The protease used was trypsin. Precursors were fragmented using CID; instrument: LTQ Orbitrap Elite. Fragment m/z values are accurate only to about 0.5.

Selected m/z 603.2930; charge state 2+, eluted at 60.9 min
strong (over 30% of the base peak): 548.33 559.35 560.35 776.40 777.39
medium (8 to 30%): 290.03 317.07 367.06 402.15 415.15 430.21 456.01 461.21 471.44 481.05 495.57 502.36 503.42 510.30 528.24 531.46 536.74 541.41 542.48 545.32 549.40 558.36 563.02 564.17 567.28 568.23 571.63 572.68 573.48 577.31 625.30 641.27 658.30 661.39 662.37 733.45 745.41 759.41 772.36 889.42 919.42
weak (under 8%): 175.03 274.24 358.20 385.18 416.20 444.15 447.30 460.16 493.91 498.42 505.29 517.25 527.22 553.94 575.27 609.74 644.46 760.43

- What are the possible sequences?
  SDNIDLSK(+43.01)DR (confidence 90%)

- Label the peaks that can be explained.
  * 290.03 = y2
* 317.07 = b3
* 402.15 = a4
* 430.21 = b4
* 444.15 = y3-NH3
* 461.21 = y3
* 502.36 = y8++
* 517.25 = a5
* 527.22 = b5-H2O
* 528.24 = b5-NH3
* 545.32 = b5
* 548.33 = y4
* 549.40 = y4 isotope
* 641.27 = b6-NH3
* 644.46 = y5-NH3
* 658.30 = b6
* 661.39 = y5
* 662.37 = y5 isotope
* 745.41 = b7
* 759.41 = y6-NH3
* 760.43 = y6-NH3 isotope
* 776.40 = y6
* 777.39 = y6 isotope
* 889.42 = y7

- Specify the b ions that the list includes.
  b3, b4, b5, b6 and b7.

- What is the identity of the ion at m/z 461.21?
  m/z 461.21 is due to y3, that is, the last 3 residues (KDR), charge 1+.